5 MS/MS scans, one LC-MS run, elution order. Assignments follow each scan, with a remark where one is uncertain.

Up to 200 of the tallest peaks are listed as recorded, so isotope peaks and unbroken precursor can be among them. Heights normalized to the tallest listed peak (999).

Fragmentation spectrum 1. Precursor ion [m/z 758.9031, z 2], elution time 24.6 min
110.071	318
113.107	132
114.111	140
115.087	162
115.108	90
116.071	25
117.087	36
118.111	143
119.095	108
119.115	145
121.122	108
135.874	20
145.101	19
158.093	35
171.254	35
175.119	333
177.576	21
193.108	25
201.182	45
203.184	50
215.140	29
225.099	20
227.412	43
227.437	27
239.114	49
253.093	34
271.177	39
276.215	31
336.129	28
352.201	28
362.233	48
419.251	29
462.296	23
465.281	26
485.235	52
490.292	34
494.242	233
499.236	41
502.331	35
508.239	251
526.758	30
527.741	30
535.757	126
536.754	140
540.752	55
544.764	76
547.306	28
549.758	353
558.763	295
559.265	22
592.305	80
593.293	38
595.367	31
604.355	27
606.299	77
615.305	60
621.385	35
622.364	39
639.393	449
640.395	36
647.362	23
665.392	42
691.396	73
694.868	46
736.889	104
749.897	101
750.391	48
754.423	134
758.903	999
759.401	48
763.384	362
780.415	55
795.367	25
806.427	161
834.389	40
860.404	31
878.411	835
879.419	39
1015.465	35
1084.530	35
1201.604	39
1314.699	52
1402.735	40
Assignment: [+304.2054]-GAGTD[+57.0215]DHTLIR (prob. 0.70)
Observed mass: 1515.792 Da
Ions assigned:
- immonium H, 110.07
- reporter, 113.11
- reporter, 114.11
- reporter, 115.11
- reporter, 118.11
- reporter, 119.12
- reporter, 121.12
- y1-NH3, 158.09
- y1, 175.12
- int(TL), 215.14
- int(DH-CO), 225.10
- int(HT), 239.11
- int(DH), 253.09
- y2-NH3, 271.18
- b1, 362.23
- a3, 462.30
- int(HTLI), 465.28
- b3, 490.29
- b7-H2O++, 499.24
- y4, 502.33
- b7++, 508.24
- b8-H2O++, 549.76
- b8++, 558.76
- b8++ isotope, 559.27
- b9-H2O++, 606.30
- b9++, 615.31
- y5-H2O, 621.39
- y5-NH3, 622.36
- y5, 639.39
- y5 isotope, 640.40
- prec-H2O++, 749.90
- y6, 754.42
- prec++, 758.90
- prec++ isotope, 759.40
- b5, 763.38
- b6-H2O, 860.40
- b6, 878.41
- b6 isotope, 879.42
- b7, 1015.47
- y9, 1084.53

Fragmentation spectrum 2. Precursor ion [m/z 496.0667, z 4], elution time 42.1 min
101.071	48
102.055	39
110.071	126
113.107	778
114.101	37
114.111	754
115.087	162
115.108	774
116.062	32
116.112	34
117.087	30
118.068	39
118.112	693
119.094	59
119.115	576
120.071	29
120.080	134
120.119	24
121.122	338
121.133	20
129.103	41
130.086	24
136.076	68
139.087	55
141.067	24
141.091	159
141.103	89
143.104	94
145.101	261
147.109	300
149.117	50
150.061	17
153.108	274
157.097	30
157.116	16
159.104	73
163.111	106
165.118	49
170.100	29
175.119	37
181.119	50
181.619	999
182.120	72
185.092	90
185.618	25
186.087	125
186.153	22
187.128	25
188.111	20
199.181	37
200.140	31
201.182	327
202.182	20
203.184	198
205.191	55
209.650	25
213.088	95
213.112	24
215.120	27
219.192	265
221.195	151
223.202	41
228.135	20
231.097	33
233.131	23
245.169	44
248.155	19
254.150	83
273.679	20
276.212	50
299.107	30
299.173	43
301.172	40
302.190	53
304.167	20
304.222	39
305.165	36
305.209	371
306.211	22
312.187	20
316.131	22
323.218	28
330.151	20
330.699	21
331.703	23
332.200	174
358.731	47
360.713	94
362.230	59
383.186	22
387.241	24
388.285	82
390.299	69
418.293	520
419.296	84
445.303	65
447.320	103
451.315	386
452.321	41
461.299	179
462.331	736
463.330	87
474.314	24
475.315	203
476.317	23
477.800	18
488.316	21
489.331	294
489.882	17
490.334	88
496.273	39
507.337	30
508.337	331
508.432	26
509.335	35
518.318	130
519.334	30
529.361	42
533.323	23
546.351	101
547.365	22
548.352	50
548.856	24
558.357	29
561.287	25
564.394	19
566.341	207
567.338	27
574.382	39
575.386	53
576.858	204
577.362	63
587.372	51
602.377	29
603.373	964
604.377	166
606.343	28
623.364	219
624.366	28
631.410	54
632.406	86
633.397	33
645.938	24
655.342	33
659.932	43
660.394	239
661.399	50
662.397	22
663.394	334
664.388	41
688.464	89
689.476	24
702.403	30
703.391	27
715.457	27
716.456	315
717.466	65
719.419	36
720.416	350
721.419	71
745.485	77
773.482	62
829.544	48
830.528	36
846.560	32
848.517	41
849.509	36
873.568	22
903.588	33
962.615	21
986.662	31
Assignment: [+304.2054]-IANLLK[+304.2054]PD[+57.0215]K[+304.2054] (prob. 0.75)
Observed mass: 1980.238 Da
Ions assigned:
- reporter, 113.11
- reporter, 114.11
- reporter, 115.11
- reporter, 116.11
- reporter, 118.11
- reporter, 119.12
- reporter, 120.12
- reporter, 121.12
- tag ion, 305.21
- tag ion isotope, 306.21
- y2++, 312.19
- y3++, 360.71
- a1, 390.30
- b1, 418.29
- b1 isotope, 419.30
- y1, 451.32
- y1 isotope, 452.32
- b2, 489.33
- b2 isotope, 490.33
- a3, 575.39
- y4++, 576.86
- y4++ isotope, 577.36
- b3, 603.37
- b3 isotope, 604.38
- y2-NH3, 606.34
- y2, 623.36
- y2 isotope, 624.37
- y5++, 633.40
- a4, 688.46
- y3-H2O, 702.40
- y3-NH3, 703.39
- b4, 716.46
- b4 isotope, 717.47
- y3, 720.42
- y3 isotope, 721.42
- y8-H2O++, 773.48
- b5, 829.54

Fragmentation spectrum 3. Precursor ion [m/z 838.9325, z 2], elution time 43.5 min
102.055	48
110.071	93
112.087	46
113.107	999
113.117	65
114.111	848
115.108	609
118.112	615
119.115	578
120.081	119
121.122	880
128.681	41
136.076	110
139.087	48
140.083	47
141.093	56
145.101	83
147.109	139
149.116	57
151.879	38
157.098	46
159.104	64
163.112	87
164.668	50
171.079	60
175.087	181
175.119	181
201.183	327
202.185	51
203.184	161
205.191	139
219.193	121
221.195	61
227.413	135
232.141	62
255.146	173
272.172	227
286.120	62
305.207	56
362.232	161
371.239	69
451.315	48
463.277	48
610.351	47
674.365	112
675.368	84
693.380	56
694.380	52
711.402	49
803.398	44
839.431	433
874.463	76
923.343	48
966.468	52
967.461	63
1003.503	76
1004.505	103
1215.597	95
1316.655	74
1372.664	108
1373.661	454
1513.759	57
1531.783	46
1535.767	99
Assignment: [+304.2054]-GTFTYEW[+15.9949]TVPR (prob. 0.75)
Observed mass: 1675.850 Da
Ions assigned:
- immonium E, 102.06
- immonium R-NH3, 112.09
- reporter, 113.11
- reporter, 113.12
- reporter, 114.11
- reporter, 115.11
- reporter, 118.11
- reporter, 119.12
- reporter, 121.12
- immonium Y, 136.08
- y1, 175.12
- y2-NH3, 255.15
- y2, 272.17
- b1, 362.23
- y3, 371.24
- b2, 463.28
- b3, 610.35
- y5, 674.37
- y5 isotope, 675.37
- b4-H2O, 693.38
- b4, 711.40
- y6, 803.40
- b5, 874.46
- y7, 966.47
- b6, 1003.50

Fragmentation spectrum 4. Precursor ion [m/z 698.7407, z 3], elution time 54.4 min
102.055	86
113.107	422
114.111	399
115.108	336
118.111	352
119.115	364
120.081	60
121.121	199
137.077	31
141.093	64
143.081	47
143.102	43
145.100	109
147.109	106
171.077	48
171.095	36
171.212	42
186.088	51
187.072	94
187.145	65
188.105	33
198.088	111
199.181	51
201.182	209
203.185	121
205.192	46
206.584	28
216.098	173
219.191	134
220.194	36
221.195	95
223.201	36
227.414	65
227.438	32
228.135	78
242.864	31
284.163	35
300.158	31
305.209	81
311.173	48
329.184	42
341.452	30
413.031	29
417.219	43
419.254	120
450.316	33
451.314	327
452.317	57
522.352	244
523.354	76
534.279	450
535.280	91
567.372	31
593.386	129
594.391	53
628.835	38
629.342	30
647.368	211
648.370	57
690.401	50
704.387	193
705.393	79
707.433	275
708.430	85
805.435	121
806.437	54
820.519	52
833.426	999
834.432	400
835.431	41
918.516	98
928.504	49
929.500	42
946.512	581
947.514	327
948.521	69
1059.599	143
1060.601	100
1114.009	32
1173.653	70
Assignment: [+304.2054]-NN[+0.9840]LGELINTLNAAK[+304.2054] (prob. 0.95)
Monoisotopic mass: 2093.1942 Da | Error: +2.9 ppm | Observed mass: 2093.200 Da
Ions assigned:
- immonium E, 102.06
- reporter, 113.11
- reporter, 114.11
- reporter, 115.11
- reporter, 118.11
- reporter, 119.12
- reporter, 121.12
- int(AA), 143.08
- int(NA), 186.09
- int(GE), 187.07
- int(NT-H2O), 198.09
- int(NT), 216.10
- int(IN), 228.14
- b1, 419.25
- y1, 451.31
- y1 isotope, 452.32
- y2, 522.35
- y2 isotope, 523.35
- b2, 534.28
- b2 isotope, 535.28
- y3, 593.39
- y3 isotope, 594.39
- b3, 647.37
- b3 isotope, 648.37
- y4-NH3, 690.40
- b4, 704.39
- b4 isotope, 705.39
- y4, 707.43
- y4 isotope, 708.43
- a5, 805.44
- a5 isotope, 806.44
- y5, 820.52
- b5, 833.43
- b5 isotope, 834.43
- b5 2nd isotope, 835.43
- a6, 918.52
- b6-H2O, 928.50
- b6-H2O isotope, 929.50
- b6, 946.51
- b6 isotope, 947.51
- b6 2nd isotope, 948.52
- b7, 1059.60
- b7 isotope, 1060.60
- b8, 1173.65

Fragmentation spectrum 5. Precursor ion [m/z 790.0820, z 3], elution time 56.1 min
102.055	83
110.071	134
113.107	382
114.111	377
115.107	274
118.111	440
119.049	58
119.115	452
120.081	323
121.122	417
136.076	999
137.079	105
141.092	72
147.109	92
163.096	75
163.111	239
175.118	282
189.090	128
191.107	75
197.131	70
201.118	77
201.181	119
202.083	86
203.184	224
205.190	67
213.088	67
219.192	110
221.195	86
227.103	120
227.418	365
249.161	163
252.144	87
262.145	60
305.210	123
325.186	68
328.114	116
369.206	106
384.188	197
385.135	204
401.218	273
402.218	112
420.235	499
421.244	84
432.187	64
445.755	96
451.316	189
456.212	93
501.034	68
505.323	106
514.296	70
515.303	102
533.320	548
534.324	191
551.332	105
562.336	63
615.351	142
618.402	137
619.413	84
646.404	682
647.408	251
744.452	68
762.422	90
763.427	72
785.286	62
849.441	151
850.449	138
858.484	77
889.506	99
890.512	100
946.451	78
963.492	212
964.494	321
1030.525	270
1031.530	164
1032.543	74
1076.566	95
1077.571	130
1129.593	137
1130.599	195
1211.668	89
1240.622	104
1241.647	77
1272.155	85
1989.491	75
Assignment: [+304.2054]-DLLPDN[+0.9840]GVYINSFTLPER (prob. 0.90)
Monoisotopic mass: 2367.2265 Da | Error: -1.0 ppm | Observed mass: 2367.224 Da
Ions assigned:
- immonium E, 102.06
- reporter, 113.11
- reporter, 114.11
- reporter, 115.11
- reporter, 118.11
- reporter, 119.12
- reporter, 121.12
- immonium Y, 136.08
- immonium Y isotope, 137.08
- y1, 175.12
- int(NS), 202.08
- int(PD), 213.09
- int(PE), 227.10
- tag ion, 305.21
- int(PDN[+0.9840]), 328.11
- y3-NH3, 384.19
- int(PDN[+0.9840]G), 385.14
- y3, 401.22
- y3 isotope, 402.22
- b1, 420.24
- a2, 505.32
- y4, 514.30
- b2-H2O, 515.30
- b2, 533.32
- b2 isotope, 534.32
- y5, 615.35
- a3, 618.40
- b3, 646.40
- b3 isotope, 647.41
- y6, 762.42
- y6 isotope, 763.43
- y7, 849.44
- y7 isotope, 850.45
- b5, 858.48
- y8-NH3, 946.45
- y8, 963.49
- b7, 1030.53
- b7 isotope, 1031.53
- y9, 1076.57
- b8, 1129.59

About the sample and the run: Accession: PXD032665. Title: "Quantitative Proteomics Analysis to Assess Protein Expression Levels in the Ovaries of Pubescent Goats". Species: Capra hircus. Experimental condition: strain: Anhui white goat; material: ovary; itraq mix: prepubertal and pubertal ovaries. Proteolysis: trypsin. The spectra were recorded on Q Exactive HF.